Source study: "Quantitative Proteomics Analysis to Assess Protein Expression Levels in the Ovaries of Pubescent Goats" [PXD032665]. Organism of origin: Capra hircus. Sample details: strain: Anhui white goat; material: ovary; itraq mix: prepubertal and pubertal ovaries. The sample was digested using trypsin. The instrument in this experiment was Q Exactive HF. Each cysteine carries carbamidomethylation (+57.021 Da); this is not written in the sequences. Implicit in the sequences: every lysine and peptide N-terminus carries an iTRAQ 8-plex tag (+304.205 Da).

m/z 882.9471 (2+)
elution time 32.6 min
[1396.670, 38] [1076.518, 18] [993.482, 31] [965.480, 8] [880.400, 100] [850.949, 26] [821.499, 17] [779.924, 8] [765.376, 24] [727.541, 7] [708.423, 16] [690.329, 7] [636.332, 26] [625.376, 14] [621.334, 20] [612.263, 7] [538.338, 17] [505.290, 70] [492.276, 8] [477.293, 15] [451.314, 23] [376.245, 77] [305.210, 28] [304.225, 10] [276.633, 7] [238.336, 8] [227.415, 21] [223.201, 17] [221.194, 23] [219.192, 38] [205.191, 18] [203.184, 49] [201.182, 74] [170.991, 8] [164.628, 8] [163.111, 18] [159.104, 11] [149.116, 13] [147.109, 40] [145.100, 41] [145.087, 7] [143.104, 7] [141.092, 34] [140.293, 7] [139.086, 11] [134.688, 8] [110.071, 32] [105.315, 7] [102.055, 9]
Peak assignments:
- 451.314: y1 +K
- 625.376: y3 +SS
- 376.245: b1 +A
- 505.290: b2 +E
- 636.332: b3 +M
- 765.376: b4 +E
- 880.400: b5 +D
- 993.482: b6 +L
- 821.499: y5-64
- 1076.518: b7-64
- 477.293: a2
- 850.949: prec-64(2+)
- 102.055: imm. E
- 305.210: whole tag
Interpretation: AEMEDLM(ox)SSK, 99%
PTMs: oxidation on M7 | Formula: C59[13C]14H125N17[15N]2O26S2 | Calculated mass: 1763.8895 Da | Precursor error: -5.6 ppm | Cleavages seen: 8 of 9 | Precursor neutral mass: 1763.880 Da | Order taken from the database: none